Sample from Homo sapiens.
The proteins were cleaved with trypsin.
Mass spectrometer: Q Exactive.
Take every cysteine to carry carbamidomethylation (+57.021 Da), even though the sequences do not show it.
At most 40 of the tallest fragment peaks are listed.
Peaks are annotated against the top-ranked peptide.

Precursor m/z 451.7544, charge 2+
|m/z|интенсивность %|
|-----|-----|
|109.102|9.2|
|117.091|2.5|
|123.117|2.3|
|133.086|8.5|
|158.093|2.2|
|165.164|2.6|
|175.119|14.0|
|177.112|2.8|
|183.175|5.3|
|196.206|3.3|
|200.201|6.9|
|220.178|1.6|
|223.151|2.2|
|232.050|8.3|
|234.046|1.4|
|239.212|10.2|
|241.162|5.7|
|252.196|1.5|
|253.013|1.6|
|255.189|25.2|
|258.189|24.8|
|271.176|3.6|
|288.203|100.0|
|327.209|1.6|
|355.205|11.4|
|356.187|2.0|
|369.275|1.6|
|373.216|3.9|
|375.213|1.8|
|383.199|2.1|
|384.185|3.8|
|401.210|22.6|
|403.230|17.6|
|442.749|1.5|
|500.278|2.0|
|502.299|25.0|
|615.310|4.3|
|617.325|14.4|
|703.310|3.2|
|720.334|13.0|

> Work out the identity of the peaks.
158.09 (y1-17) | 175.12 (y1) | 271.18 (y2-17) | 288.20 (y2) | 356.19 (b7-17^2) | 383.20 (b4-18) | 384.19 (b4-17) | 401.21 (b4) | 403.23 (y3) | 442.75 (p-18^2) | 500.28 (b5) | 502.30 (y4) | 615.31 (b6)

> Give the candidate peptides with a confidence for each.
AKSNVDLR
Assignment confidence: high, 95%

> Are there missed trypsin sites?
The sequence shows 1: after K2.

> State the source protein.
Potassium voltage-gated channel subfamily A member 5 (KCNA5, P22460), residues 590 to 597.

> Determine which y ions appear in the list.
y1, y2, y3 and y4.

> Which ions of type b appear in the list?
b4, b5 and b6.